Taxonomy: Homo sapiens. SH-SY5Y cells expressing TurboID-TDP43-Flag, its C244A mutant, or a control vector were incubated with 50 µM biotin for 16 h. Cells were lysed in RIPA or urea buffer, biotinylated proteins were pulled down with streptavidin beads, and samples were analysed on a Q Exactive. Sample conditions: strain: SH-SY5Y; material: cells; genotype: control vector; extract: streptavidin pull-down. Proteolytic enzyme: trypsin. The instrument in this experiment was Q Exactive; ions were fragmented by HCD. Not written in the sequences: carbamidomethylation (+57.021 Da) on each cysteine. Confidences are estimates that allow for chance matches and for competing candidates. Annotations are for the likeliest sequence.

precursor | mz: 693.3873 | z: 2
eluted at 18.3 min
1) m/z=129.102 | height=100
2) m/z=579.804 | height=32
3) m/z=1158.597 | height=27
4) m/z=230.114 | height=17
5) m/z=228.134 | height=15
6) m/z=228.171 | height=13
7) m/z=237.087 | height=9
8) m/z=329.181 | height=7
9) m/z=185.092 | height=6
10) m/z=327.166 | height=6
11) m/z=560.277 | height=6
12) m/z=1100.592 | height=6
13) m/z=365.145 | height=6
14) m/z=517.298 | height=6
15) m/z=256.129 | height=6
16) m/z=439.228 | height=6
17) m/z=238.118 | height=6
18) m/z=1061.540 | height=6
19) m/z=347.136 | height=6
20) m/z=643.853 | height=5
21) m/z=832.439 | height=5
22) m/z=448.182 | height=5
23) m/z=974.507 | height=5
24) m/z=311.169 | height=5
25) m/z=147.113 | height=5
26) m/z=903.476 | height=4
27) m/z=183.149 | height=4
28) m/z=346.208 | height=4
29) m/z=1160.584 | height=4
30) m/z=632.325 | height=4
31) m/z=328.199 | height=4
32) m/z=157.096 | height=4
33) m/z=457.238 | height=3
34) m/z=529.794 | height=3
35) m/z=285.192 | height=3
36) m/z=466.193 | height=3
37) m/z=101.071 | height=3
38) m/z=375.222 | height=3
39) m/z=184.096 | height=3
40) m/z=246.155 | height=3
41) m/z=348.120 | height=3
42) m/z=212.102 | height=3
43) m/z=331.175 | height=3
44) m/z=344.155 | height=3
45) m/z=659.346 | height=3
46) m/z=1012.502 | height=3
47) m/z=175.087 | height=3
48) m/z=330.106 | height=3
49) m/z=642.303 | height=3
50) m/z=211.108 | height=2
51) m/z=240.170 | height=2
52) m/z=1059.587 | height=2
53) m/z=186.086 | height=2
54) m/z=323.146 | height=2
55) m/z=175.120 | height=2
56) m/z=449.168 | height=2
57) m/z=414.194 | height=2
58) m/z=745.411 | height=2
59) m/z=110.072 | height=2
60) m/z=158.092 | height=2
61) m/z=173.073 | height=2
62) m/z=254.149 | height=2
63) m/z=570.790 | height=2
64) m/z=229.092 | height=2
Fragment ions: y(1) +K 147.113 | y(2) +K(+100.02) 375.222 | y(4) +AA 517.298 | y(5) +D 632.325 | y(6) +I 745.411 | y(7) +S 832.439 | y(8) +A 903.476 | y(9) +A 974.507 | y(10) +S 1061.540 | y(11) +P 1158.597 | y(11)^2 579.804 | y(12)^2 +K 643.853 | b(2) +VK 228.171 | y(1)-18 129.102 | y(11)-18^2 570.790 | int. SAA-18 212.102 | int. SAA 230.114 | int. PSA-18 238.118 | int. PSA 256.129 | int. PSAA 327.166
Top hit: VKPSAASIDAAK(+100.02)K [high, 90%]
Modifications: succinylation on K12 | Formula: C60H104N16O21 | Organism: Streptomyces avidinii | Residues whose order the peaks leave open: none